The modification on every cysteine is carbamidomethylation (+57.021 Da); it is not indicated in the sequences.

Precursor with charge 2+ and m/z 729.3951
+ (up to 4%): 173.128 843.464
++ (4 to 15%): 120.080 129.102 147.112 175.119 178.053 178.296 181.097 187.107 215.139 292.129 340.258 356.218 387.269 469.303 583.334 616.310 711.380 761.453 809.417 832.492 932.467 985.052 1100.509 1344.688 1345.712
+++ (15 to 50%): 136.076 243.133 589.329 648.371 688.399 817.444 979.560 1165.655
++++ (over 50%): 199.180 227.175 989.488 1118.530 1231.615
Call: IILEGDEVSDVIR, 0.99
Modified residues: none
Mass error: -1.1 ppm
Matched intensity: 76%
Measured neutral mass: 1456.776 Da
Order taken from the database: S9-D10, V11-I12
Assigned peaks: 175.12: y1+ | 387.27: y3+ | 589.33: y5+ | 688.40: y6+ | 817.44: y7+ | 932.47: y8+ | 989.49: y9+ | 1118.53: y10+ | 1231.62: y11+ | 616.31: y11++ | 1344.69: y12+ | 227.18: b2+ | 340.26: b3+ | 469.30: b4+ | 199.18: a2+ | 187.11: internal-VS | 215.14: internal-LE-CO | 243.13: internal-LE | 356.22: internal-ILE

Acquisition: Proteolysis was carried out with trypsin. Spectra were recorded on LTQ Orbitrap Elite using HCD fragmentation.